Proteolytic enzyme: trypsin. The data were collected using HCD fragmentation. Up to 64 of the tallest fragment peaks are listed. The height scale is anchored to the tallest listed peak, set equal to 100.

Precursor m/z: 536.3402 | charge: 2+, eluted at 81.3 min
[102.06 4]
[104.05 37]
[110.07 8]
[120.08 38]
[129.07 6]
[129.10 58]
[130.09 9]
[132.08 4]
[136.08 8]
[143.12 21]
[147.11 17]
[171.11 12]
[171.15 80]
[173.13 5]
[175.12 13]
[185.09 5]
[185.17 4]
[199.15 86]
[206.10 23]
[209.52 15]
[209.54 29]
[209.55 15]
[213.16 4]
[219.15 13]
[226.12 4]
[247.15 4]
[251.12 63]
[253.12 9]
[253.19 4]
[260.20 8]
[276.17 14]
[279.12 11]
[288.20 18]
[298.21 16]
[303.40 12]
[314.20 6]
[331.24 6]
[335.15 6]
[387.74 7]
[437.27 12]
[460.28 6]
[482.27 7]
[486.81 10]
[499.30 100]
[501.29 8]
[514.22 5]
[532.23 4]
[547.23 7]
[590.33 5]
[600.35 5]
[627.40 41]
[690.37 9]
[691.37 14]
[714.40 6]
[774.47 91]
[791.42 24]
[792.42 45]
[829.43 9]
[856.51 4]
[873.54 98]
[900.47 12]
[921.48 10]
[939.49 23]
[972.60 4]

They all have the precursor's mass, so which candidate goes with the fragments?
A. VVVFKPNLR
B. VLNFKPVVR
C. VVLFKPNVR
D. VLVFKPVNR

Option A, VVVFKPNLR. For the b and y ions, the match counts are 13 for A, 4 for B, 6 for C and 4 for D.

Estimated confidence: very strong, 99%
Interpreted peaks: 499.30 is y4; 873.54 is y7; 774.47 is y6; 199.15 is b2; 171.15 is a2; 627.40 is y5; 120.08 is Imm-F; 288.20 is y2; 298.21 is b3; 276.17 is internal FK; 175.12 is y1; 219.15 is internal VF-CO; 437.27 is y7 2+; 486.81 is y8 2+; 482.27 is y4-NH3; 387.74 is y6 2+; 314.20 is y5 2+; 972.60 is y8; 856.51 is y7-NH3; 247.15 is internal VF
Further peaks fit a co-eluting peptide: MFTTEEALK [z=2] - 147.11 is y1; 260.20 is y2; 279.12 is b2; 331.24 is y3; 460.28 is y4; 690.37 is y6; 791.42 is y7